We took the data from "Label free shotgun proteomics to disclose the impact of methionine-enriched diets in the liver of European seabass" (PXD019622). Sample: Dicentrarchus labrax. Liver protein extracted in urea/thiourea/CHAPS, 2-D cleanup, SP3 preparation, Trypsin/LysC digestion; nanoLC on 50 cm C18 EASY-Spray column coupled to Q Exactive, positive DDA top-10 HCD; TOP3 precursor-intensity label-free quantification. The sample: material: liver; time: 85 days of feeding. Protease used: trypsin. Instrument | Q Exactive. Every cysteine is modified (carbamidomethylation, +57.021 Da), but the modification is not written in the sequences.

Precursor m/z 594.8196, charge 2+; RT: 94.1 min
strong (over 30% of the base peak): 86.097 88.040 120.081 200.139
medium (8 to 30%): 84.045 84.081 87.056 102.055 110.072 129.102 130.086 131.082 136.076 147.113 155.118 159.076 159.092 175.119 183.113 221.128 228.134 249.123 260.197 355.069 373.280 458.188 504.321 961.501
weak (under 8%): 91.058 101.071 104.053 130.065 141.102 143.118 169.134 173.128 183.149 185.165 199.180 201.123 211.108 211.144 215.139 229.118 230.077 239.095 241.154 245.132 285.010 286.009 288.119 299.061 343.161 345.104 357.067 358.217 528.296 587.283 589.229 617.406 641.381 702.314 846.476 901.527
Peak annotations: 86.097 = immonium L/I, 200.139 = a2, 88.040 = immonium D, 147.113 = y1, 84.081 = immonium K-NH3, 129.102 = y1-H2O, 130.086 = y1-NH3, 961.501 = y8, 228.134 = b2, 260.197 = y2, 87.056 = a1, 458.188 = int. LDND, 504.321 = y4, 373.280 = y3, 345.104 = int. DND, 201.123 = int. LD-CO, 846.476 = y7, 617.406 = y5, 343.161 = b3, 230.077 = int. DN, 104.053 = immonium M, 211.108 = b2-NH3, 245.132 = int. IM, 358.217 = int. IML, 229.118 = int. LD
Rank 1: NLDNDIMLIK
Chance of being right: 65%
Other contenders: NIDNDIMLIK, probability 35%